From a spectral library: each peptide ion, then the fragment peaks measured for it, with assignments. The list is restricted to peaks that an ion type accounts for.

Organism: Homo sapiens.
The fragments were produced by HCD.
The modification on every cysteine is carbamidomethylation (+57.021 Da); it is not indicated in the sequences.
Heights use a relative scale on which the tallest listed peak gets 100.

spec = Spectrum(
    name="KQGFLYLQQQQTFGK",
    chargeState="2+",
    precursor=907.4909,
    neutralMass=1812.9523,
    data=[(129.104, 100, "y1-H2O"), (1077.579, 75, "y9"), (351.206, 67, "y3"), (1240.643, 67, "y10"), (204.136, 65, "y2"), (452.255, 58, "y4"), (333.159, 50, "QGF internal"), (964.495, 43, "y8"), (947.472, 42, "y8-NH3"), (240.136, 40, "b2-NH3"), (239.152, 38, "b2-H2O"), (850.489, 37, "b7"), (737.405, 36, "b6"), (574.341, 36, "b5"), (1557.822, 34, "y13"), (1353.729, 31, "y11"), (836.431, 31, "y7"), (708.373, 31, "y6"), (120.082, 30, "immonium F"), (691.347, 30, "y6-NH3"), (563.291, 29, "y5-NH3"), (819.411, 29, "y7-NH3"), (205.099, 27, "GF internal"), (318.184, 26, "GFL internal"), (257.163, 24, "b2"), (898.984, 24, "p-NH3²⁺"), (186.125, 24, "y2-H2O"), (580.320, 23, "y5"), (978.546, 21, "b8"), (946.483, 19, "y8-H2O"), (257.126, 19, "QQ internal"), (546.346, 17, "a5"), (481.247, 16, "GFLY internal"), (1106.601, 15, "b9"), (444.230, 14, "b4-NH3"), (147.114, 14, "y1"), (446.244, 13, "QGFL internal"), (461.255, 13, "b4"), (818.421, 12, "y7-H2O"), (720.379, 12, "b6-NH3"), (385.185, 12, "QQQ internal"), (130.088, 12, "y1-NH3"), (690.365, 11, "y6-H2O"), (1234.674, 11, "b10"), (277.157, 11, "LY internal"), (177.104, 11, "GF-CO internal"), (136.077, 11, "immonium Y"), (249.162, 11, "LY-CO internal"), (961.520, 10, "b8-NH3"), (834.443, 10, "b14²⁺"), (186.089, 9, "QG internal"), (1223.627, 9, "y10-NH3"), (242.152, 9, "LQ internal"), (1362.723, 8, "b11"), (297.158, 8, "b3-NH3"), (1668.852, 8, "y14-NH3"), (1060.555, 8, "y9-NH3"), (556.330, 8, "b5-H2O"), (1336.706, 7, "y11-NH3"), (433.259, 7, "a4")]
)
ID confidence: 99%

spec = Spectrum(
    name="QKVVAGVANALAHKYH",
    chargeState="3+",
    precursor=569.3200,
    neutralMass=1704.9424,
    data=[(110.072, 100, "immonium H"), (156.077, 94, "y1"), (136.076, 53, "immonium Y"), (240.134, 49, "b2-NH3"), (239.150, 46, "b2-H2O"), (228.134, 43, "VAG internal"), (339.203, 33, "b3-NH3"), (319.140, 30, "y2"), (655.330, 24, "y5"), (447.234, 22, "y3"), (584.293, 22, "y4"), (500.261, 17, "AHKY internal"), (327.203, 16, "VVAG internal"), (120.081, 15, "b2-H2O²⁺"), (299.172, 14, "NAL internal"), (337.197, 14, "AHK internal"), (101.071, 13, "a1"), (356.230, 13, "b3"), (1024.535, 12, "y9"), (768.420, 11, "y6"), (257.124, 9, "ANA internal"), (322.189, 9, "LAH internal"), (256.166, 8, "ALA internal"), (301.128, 8, "y2-H2O"), (953.490, 8, "y8"), (626.333, 8, "y12²⁺"), (438.273, 8, "b4-NH3"), (839.451, 7, "y7"), (429.224, 7, "y3-H2O"), (512.769, 7, "y9²⁺"), (292.650, 7, "y4²⁺"), (664.418, 7, "b7-H2O"), (338.222, 7, "b3-H2O"), (565.348, 7, "b6-H2O"), (590.813, 6, "y11²⁺")]
)
ID confidence: 99%

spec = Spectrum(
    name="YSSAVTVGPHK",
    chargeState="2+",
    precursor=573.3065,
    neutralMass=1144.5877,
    data=[(136.077, 100, "immonium Y"), (638.369, 59, "y6"), (223.110, 53, "a2"), (438.249, 50, "y4"), (895.505, 45, "y9"), (737.435, 38, "y7"), (320.127, 25, "b3-H2O"), (982.538, 24, "y10"), (537.317, 20, "y5"), (129.103, 19, "y1-H2O"), (147.114, 19, "y1"), (251.104, 18, "b2"), (808.472, 18, "y8"), (381.228, 17, "y3"), (233.093, 17, "b2-H2O"), (620.354, 10, "y6-H2O"), (130.087, 10, "y1-NH3"), (266.164, 9, "y2-H2O"), (363.213, 8, "y3-H2O"), (284.176, 8, "y2"), (110.072, 8, "immonium H"), (235.120, 7, "PH internal"), (131.083, 6, "SA-CO internal"), (159.078, 6, "SA internal"), (292.141, 5, "GPH internal"), (201.127, 5, "VT internal"), (369.220, 4, "y7²⁺")]
)
ID confidence: 99%

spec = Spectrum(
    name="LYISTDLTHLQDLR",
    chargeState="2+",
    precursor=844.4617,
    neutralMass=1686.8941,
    data=[(288.205, 100, "y2"), (249.161, 57, "a2"), (277.156, 51, "b2"), (136.077, 40, "immonium Y"), (882.487, 35, "y7"), (1298.662, 32, "y11"), (1110.596, 30, "y9"), (995.567, 29, "y8"), (644.377, 22, "y5"), (175.120, 21, "y1"), (781.434, 19, "y6"), (531.290, 13, "y4"), (201.125, 12, "IS internal"), (1211.656, 11, "y10"), (706.384, 6, "y12²⁺"), (1411.763, 5, "y12"), (244.095, 5, "QD internal"), (1400.708, 4, "b12"), (403.233, 4, "y3"), (1044.534, 4, "b9"), (606.329, 3, "y10²⁺"), (498.290, 3, "y8²⁺"), (239.115, 3, "TH internal"), (110.072, 3, "immonium H"), (390.243, 3, "b3")]
)
ID confidence: 99%

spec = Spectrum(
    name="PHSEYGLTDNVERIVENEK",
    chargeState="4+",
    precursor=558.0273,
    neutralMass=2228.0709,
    data=[(136.076, 100, "immonium Y"), (723.368, 98, "y12²⁺"), (147.113, 80, "y1"), (129.103, 74, "y1-H2O"), (671.279, 67, "b6"), (672.844, 62, "y11²⁺"), (615.331, 52, "y10²⁺"), (130.087, 43, "y1-NH3"), (102.056, 38, "immonium E"), (235.121, 35, "b2"), (110.072, 30, "immonium H"), (653.268, 24, "b6-H2O"), (451.189, 20, "b4"), (508.774, 19, "y8²⁺"), (799.415, 18, "y14-H2O²⁺"), (258.146, 16, "y2-H2O"), (553.521, 15, "p-H2O⁴⁺"), (373.171, 15, "y3-NH3"), (390.199, 15, "y3"), (343.161, 14, "NVE internal"), (322.148, 14, "b3"), (714.857, 14, "y12-NH3²⁺"), (784.362, 13, "b7"), (618.308, 13, "y5"), (756.368, 12, "a7"), (519.244, 11, "y4"), (643.286, 10, "a6"), (714.360, 10, "y6-NH3"), (808.412, 10, "y14²⁺"), (433.184, 10, "b4-H2O")]
)
ID confidence: 99%

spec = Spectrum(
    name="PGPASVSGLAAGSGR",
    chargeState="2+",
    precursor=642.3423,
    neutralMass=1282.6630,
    data=[(775.410, 100, "y9"), (961.512, 46, "y11"), (688.378, 34, "y8"), (874.479, 32, "y10"), (323.173, 27, "b4"), (518.272, 21, "y6"), (155.082, 17, "b2"), (1032.550, 13, "y12"), (295.178, 13, "a4"), (447.234, 13, "y5"), (252.135, 12, "b3"), (1186.625, 10, "y14"), (376.198, 10, "y4"), (491.265, 9, "b6-H2O"), (631.358, 8, "y7"), (565.307, 8, "y13²⁺"), (169.098, 7, "PA internal"), (256.131, 7, "PAS internal"), (141.103, 7, "PA-CO internal"), (238.120, 6, "PAS-H2O internal"), (1129.600, 6, "y13"), (410.206, 6, "b5"), (556.301, 6, "y13-H2O²⁺"), (943.498, 6, "y11-H2O"), (392.194, 5, "b5-H2O"), (127.087, 5, "a2"), (175.120, 4, "y1"), (226.120, 4, "GPA internal"), (757.399, 3, "y9-H2O"), (313.153, 3, "GPAS internal"), (481.280, 2, "a6"), (509.273, 2, "b6"), (232.142, 2, "y2"), (430.206, 1, "y5-NH3"), (633.336, 1, "p-H2O²⁺"), (258.146, 1, "ASV internal"), (319.174, 1, "y3"), (382.210, 1, "a5"), (355.198, 1, "PASV internal"), (187.109, 1, "SV internal"), (442.232, 1, "PASVS internal"), (593.816, 1, "y14²⁺")]
)
ID confidence: 99%